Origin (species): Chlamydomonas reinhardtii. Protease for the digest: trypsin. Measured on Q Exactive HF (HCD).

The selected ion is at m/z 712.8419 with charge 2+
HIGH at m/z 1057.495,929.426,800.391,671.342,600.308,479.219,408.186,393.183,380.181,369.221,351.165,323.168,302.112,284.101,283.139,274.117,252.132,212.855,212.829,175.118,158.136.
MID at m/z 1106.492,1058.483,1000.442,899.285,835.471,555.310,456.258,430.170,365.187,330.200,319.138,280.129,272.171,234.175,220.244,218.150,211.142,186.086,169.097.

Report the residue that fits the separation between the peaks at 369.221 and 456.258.
The difference is 87.037, which corresponds to serine (S), residue mass 87.032.

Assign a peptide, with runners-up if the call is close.
1) QPAAGAEEAGSSPPR (confident, 99%)

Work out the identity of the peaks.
{"169.097": "internal PA", "175.118": "y1", "272.171": "y2", "280.129": "b3-17", "351.165": "b4-17", "369.221": "y3", "408.186": "b5-17", "456.258": "y4", "479.219": "b6-17", "600.308": "y6", "671.342": "y7", "800.391": "y8", "929.426": "y9", "1057.495": "y11"}

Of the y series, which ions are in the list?
y1, y2, y3, y4, y6, y7, y8, y9 and y11.